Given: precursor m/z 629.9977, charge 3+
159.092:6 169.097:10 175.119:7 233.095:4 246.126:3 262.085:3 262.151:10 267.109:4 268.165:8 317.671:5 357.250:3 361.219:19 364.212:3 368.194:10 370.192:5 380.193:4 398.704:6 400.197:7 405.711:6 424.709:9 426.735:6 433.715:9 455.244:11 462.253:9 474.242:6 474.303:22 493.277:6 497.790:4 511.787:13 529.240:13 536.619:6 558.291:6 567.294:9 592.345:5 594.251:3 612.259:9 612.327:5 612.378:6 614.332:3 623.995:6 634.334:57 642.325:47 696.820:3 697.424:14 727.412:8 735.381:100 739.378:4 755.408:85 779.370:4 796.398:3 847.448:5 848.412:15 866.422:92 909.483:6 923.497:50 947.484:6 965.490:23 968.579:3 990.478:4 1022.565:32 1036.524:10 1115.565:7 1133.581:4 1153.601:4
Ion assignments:
735.381: y6
866.422: y7
755.408: b6
634.334: y5
923.497: b8
642.325: b5
1022.565: b9
965.490: y8
474.303: y4
361.219: y3
848.412: y7-H2O
529.240: b4
511.787: b9^2
169.097: internal PA
368.194: y6^2
262.151: y2
1036.524: y9
567.294: y10^2
462.253: b8^2
424.709: y7-H2O^2
433.715: y7^2
268.165: internal PAV
727.412: a6
175.119: y1
1115.565: y10-H2O
400.197: b3
474.242: y8-H2O^2
426.735: b7^2
558.291: y10-H2O^2
493.277: internal HELI
623.995: parent-H2O^3
947.484: y8-H2O
317.671: y5^2
267.109: internal HE
233.095: internal MT
1133.581: y10
380.193: internal HEL
1153.601: b10
614.332: a5
262.085: internal TC[Carbamidomethyl]
Top candidate: YVHELIPAVMTC[Carbamidomethyl]IVSR
Assignment confidence: 0.99
Modifications: carbamidomethylation on C12
Formula: C84H138N22O23S2
Theoretical neutral mass: 1886.9747 Da
Mass error: -1.8 ppm
Cleavages seen: 13 of 15
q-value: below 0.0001
Protein's organism: Homo sapiens

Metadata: Biological source: Homo sapiens. Sample details: strain: JVM2; material: nuclear protein extract; genotype: BioID2-SOX11 fusion; treatment: doxycycline 0.1 ug/mL and biotin 50 uM; time: 24 h; extract: streptavidin pull-down of biotinylated proteins. The protease used was trypsin. Spectra were recorded on Orbitrap Fusion Lumos using HCD fragmentation.